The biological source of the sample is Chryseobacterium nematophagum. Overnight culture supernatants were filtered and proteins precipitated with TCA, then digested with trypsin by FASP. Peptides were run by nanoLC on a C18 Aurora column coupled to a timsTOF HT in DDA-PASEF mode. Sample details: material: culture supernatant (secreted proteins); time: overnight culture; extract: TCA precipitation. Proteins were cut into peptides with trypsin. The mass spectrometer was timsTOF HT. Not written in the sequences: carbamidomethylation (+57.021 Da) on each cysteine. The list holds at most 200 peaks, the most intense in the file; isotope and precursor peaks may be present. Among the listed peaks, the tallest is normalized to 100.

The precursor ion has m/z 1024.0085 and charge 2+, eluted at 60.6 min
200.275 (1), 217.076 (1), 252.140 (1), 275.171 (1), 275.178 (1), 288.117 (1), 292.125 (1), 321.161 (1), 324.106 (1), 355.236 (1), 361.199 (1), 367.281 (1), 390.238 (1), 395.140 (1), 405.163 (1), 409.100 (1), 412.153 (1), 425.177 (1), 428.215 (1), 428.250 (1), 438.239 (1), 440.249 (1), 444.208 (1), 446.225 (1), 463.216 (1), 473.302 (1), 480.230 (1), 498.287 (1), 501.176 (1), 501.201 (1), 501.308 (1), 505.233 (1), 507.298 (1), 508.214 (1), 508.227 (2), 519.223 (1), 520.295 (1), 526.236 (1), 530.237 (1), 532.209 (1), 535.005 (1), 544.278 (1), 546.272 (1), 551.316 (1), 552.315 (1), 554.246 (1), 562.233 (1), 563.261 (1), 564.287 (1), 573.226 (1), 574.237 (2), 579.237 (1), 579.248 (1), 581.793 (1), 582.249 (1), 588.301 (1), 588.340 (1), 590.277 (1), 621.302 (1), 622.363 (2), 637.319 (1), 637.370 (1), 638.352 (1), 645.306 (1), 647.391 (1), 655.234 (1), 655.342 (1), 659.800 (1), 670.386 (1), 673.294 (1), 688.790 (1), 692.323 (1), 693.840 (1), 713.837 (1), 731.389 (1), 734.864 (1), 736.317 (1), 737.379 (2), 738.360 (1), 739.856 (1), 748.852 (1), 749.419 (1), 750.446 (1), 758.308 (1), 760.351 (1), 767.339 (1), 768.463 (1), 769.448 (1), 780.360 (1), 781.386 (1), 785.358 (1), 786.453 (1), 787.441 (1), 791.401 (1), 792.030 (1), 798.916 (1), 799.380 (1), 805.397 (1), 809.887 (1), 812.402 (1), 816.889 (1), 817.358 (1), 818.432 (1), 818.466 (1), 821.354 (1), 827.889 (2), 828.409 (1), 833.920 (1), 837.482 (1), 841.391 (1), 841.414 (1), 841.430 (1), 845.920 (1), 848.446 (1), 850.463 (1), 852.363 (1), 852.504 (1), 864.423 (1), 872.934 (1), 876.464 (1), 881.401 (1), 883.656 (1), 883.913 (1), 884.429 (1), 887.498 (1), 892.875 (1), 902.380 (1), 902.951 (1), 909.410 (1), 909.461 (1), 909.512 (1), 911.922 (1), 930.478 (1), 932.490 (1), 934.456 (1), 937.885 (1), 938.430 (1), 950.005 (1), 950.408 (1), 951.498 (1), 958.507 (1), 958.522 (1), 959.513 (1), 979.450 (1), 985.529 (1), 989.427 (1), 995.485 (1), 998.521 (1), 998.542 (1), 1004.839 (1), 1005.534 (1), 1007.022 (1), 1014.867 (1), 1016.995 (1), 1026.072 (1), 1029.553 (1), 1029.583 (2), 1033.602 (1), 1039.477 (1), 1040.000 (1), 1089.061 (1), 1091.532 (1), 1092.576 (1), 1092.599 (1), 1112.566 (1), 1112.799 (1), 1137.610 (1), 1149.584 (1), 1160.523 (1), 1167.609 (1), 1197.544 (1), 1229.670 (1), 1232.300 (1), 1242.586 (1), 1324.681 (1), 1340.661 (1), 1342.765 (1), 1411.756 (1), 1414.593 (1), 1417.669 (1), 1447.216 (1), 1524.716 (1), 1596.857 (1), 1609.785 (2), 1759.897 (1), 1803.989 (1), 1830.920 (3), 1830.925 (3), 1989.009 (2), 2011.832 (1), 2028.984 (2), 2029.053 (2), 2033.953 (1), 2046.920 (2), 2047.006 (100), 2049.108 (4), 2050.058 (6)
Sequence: TDAYQKVEDFIDALYQK
Est. probability: 0.90
PTMs: none; Chemical formula: C93H139N21O31; Precursor mass error: +3.8 ppm; Backbone bonds with an ion: 13 of 16; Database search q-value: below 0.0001; Residues the ladder does not order: T1-D2, D9-F10, Q16-K17
Ions assigned:
y2	275.171
b3	288.117
y3	438.239
y4	551.316
y4 isotope	552.315
b5	579.248
b10-H2O++	590.277
y10++	621.302
y5	622.363
y6	737.379
b13-H2O++	739.856
b13++	748.852
y13++	798.916
b14++	805.397
y7	850.463
y9	1112.566
b10	1197.544
y11	1340.661
y13	1596.857
b14	1609.785
y14	1759.897
y15	1830.925
precursor	2047.006